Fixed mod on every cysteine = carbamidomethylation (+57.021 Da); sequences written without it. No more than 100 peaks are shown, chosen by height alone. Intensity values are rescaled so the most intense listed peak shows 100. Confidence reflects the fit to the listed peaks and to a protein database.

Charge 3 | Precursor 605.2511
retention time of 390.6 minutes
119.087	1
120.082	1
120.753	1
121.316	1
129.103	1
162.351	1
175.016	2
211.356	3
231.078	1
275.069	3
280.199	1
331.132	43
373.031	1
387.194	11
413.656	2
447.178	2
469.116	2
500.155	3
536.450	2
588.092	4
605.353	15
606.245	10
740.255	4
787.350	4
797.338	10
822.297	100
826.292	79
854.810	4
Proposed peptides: none found

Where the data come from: Species listed for the study: Homo sapiens and Toxoplasma gondii RH. Sample details: strain: RH AP2XII-1 mAID / AP2XI-2 mAID; material: infected human foreskin fibroblast cells; genotype: AP2XII-1 and AP2XI-2 conditional double knockdown (auxin-inducible degron); treatment: indole-3-acetic acid (AP2 depletion); time: 48 h; medium: DMEM with 10% fetal bovine serum. The protease used was trypsin. Instrument = Q Exactive HF.